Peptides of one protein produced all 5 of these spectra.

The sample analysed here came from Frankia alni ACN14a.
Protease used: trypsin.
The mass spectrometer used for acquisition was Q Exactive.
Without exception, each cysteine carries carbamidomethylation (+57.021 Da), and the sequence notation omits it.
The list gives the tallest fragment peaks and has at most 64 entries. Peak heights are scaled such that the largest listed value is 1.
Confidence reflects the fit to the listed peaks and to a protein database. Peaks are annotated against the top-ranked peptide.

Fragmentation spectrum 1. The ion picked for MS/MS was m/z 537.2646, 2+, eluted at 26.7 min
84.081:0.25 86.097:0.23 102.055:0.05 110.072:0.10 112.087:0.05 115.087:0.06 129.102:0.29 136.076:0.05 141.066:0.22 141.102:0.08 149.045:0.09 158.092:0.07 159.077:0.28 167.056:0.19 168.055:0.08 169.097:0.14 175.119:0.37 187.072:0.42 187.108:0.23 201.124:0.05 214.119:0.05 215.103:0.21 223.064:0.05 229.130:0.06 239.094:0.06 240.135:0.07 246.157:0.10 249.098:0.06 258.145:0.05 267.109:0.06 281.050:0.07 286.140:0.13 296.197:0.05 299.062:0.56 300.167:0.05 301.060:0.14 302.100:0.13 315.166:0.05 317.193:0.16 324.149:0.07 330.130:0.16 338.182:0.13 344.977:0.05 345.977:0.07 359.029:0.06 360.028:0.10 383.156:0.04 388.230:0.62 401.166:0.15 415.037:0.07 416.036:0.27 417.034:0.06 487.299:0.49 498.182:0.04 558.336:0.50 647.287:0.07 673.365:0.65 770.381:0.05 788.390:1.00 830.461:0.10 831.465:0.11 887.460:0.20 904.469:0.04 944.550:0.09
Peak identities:
mz,ion
112.087,Imm-R-17
158.092,y1-17
159.077,a2
175.119,y1
187.072,b2
187.108,internal-DV-28
214.119,internal-AAA
215.103,internal-DV
229.130,y2-17
246.157,y2
258.145,a3
286.140,b3
300.167,y3-17
302.100,internal-DDA
317.193,y3
330.130,internal-DVD
383.156,b4-18
388.230,y4
401.166,b4
487.299,y5
498.182,b5-18
558.336,y6
673.365,y7
770.381,y8-18
788.390,y8
887.460,y9
Shortlist:
- ADVDDAVAAAR (firm, 99%)

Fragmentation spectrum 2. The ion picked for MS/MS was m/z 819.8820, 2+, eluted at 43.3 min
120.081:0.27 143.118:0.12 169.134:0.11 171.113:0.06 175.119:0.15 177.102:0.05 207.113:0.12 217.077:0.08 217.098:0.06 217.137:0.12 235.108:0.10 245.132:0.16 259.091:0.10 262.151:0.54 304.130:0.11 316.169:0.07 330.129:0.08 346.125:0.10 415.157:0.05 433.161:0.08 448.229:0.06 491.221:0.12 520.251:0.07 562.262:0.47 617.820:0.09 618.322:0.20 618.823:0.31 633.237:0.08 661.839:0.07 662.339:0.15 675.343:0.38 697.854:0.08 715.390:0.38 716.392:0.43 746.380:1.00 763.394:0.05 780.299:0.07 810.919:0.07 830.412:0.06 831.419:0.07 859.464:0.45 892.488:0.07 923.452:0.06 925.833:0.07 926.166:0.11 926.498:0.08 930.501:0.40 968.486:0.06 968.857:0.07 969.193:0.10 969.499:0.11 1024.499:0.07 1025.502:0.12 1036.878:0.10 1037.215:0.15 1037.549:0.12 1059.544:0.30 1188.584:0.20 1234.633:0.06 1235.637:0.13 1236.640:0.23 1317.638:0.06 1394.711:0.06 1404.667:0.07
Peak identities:
mz,ion
120.081,Imm-F
175.119,y1
207.113,a2
217.098,b2-18
235.108,b2
259.091,internal-EE
262.151,y2
304.130,b3-18
330.129,internal-EEA
346.125,internal-SEE
491.221,y4
562.262,y5
675.343,y6
746.380,y7
780.299,b7
859.464,y8
930.501,y9
1059.544,y10
1188.584,y11
1317.638,y12
1404.667,y13
Shortlist:
- FSSEEEAIAIANDSR (firm, 99%)
Probably co-isolated: LMASPLGHDPAVWSR (2+), giving b2 245.132, b3 316.169, y3 448.229, y6 715.390, y7 830.412, y9 1024.499, y11 1234.633

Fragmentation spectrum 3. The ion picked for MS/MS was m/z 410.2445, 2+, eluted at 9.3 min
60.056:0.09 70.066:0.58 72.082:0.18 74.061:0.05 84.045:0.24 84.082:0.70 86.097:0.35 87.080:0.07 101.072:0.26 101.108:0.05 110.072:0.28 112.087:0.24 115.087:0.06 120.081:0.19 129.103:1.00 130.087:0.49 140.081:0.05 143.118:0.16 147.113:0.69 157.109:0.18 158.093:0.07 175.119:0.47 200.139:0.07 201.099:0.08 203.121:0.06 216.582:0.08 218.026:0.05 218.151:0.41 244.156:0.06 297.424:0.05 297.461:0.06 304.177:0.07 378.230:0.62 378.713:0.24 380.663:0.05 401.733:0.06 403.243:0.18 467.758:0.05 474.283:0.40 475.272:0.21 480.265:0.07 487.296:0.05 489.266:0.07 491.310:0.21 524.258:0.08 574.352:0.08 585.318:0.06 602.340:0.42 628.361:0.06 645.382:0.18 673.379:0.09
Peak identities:
mz,ion
72.082,Imm-V
84.045,Imm-Q-17
84.082,Imm-K-17
101.072,Imm-Q
101.108,Imm-K
112.087,Imm-R-17
120.081,Imm-F
129.103,y1-18
130.087,y1-17
147.113,y1
200.139,y2-18
218.151,y2
304.177,b2
401.733,precursor-17(2+)
403.243,b3
474.283,b4
585.318,b5-17
602.340,b5
645.382,a6
673.379,b6
Shortlist:
- RFVAQAK (firm, 99%)

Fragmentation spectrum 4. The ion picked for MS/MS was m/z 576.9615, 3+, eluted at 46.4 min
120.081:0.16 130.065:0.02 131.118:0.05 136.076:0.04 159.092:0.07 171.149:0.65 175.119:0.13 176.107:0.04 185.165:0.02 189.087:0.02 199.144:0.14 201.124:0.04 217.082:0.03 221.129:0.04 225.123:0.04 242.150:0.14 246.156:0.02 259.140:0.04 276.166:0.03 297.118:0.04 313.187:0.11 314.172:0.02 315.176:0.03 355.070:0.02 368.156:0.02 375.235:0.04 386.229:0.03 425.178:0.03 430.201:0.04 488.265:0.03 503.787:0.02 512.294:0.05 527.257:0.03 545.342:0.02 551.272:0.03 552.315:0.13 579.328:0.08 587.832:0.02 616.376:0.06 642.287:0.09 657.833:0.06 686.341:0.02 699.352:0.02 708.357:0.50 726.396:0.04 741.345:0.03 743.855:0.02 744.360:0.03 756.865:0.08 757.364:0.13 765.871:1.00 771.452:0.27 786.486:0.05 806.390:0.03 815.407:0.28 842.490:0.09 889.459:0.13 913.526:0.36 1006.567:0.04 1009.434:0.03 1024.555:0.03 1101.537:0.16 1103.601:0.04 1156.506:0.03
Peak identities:
mz,ion
120.081,Imm-F
136.076,Imm-Y
171.149,a2
175.119,y1
189.087,internal-DT-28
199.144,b2
201.124,internal-VT
217.082,internal-DT
259.140,y2-17
276.166,y2
314.172,b3
315.176,internal-TGR
375.235,y3
430.201,internal-DTGR
551.272,y9(2+)
579.328,y5
657.833,y11(2+)
699.352,y12-18(2+)
708.357,y12(2+)
726.396,y6
756.865,y13-18(2+)
757.364,y13-17(2+)
765.871,y13(2+)
815.407,y14(2+)
889.459,y7
1101.537,y9
Shortlist:
- VVDTGRPDYFGFVTR (firm, 99%)
Probably co-isolated: IQAAPVLWTR (2+), giving b2 242.150, b3 313.187, y6 771.452, y7 842.490, y8 913.526

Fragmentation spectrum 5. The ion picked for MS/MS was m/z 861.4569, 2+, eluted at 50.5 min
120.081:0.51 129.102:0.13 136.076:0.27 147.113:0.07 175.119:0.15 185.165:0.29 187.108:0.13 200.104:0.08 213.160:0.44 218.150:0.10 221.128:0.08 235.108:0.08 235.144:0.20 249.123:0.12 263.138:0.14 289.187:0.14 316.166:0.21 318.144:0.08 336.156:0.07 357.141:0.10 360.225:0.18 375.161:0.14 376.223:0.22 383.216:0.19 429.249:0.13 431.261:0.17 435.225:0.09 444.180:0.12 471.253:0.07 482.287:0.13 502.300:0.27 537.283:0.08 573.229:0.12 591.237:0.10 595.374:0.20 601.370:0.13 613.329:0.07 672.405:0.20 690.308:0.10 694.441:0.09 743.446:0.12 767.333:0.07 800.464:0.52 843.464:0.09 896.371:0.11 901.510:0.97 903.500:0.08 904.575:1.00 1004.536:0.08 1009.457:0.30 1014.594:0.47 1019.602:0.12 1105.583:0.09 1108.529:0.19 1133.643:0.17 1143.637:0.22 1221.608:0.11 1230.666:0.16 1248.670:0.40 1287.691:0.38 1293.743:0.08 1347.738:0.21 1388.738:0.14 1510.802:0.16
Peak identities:
mz,ion
120.081,Imm-F
129.102,y1-18
147.113,y1
187.108,b2
200.104,internal-GAA
218.150,y2
221.128,internal-FT-28
235.108,internal-SF
249.123,internal-FT
289.187,y3
316.166,b3-18
318.144,internal-SFT-18
336.156,internal-SFT
360.225,y4
431.261,y5
435.225,b4
502.300,y6
601.370,y7
672.405,y8
690.308,b7-18
743.446,y9
800.464,y10
901.510,y11
1014.594,y12
1143.637,y13
1230.666,y14
1287.691,y15
1388.738,y16
Shortlist:
- VSFTGSEITGAAVAAAAAK (firm, 99%)

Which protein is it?
Aldehyde dehydrogenase (FRAAL3411, Q0RKA3).

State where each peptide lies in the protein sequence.
ADVDDAVAAAR (40-50), VVDTGRPDYFGFVTR (124-138), VSFTGSEITGAAVAAAAAK (223-241), RFVAQAK (336-342), FSSEEEAIAIANDSR (391-405).

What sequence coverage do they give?
Covered: 67 of 487 residues = 14%.